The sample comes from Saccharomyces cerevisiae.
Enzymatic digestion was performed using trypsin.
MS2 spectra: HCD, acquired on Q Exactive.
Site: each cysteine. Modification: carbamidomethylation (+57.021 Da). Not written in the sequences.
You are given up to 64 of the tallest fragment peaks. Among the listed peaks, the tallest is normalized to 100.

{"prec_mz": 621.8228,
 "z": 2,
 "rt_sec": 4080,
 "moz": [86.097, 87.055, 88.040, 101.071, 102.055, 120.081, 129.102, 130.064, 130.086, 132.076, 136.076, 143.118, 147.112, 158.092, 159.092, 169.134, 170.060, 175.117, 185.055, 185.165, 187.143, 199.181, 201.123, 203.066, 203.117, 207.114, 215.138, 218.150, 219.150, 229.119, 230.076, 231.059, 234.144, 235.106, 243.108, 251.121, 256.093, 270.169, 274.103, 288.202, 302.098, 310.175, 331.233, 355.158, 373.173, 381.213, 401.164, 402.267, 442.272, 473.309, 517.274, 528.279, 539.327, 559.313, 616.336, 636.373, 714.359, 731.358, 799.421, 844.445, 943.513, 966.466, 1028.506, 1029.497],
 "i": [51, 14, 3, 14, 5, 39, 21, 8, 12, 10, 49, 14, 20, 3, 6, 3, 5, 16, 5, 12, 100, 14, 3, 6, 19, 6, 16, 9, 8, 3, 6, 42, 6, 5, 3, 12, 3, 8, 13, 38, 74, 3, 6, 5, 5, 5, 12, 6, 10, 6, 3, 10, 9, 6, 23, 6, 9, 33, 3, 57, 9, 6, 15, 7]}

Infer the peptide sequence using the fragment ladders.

A neutral mass of 1241.631 Da follows from the precursor at m/z 621.8228 with charge 2+.

The y ladder begins at 19.018 (water plus a proton) and is read from the C-terminus:
y1 147.112: +128.094 = K
y2 218.150: +71.038 = A
y3 331.233: +113.083 = L/I
y4 402.267: +71.034 = A
y5 473.309: +71.042 = A
y6 636.373: +163.064 = Y
y7 799.421: +163.048 = Y
y9 1028.506: +229.085 = a gap, perhaps D + N
From the last y ion to the whole peptide (MH+): 214.13 = a gap, perhaps L/I + T

That gives <gap 214.13><gap 229.085>YYAALAK; these steps do not settle the rest. L stands for leucine or isoleucine, which have the same mass.

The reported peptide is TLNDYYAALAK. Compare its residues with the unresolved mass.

TL accounts for the 214.13 gap (calc. 214.132).
ND accounts for the 229.085 gap (calc. 229.070).
The peptide's calculated mass is 1241.629 Da.

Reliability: 0.99
Interpreted peaks:
* 187.143 = a2
* 86.097 = Imm-L/I
* 136.076 = Imm-Y
* 129.102 = y1-H2O
* 147.112 = y1
* 215.138 = b2
* 1028.506 = y9
* 87.055 = Imm-N
* 130.086 = y1-NH3
* 218.150 = y2
* 473.309 = y5
* 402.267 = y4
* 636.373 = y6
* 331.233 = y3
* 201.123 = y2-NH3
* 310.175 = y6-NH3++
* 799.421 = y7
* 88.040 = Imm-D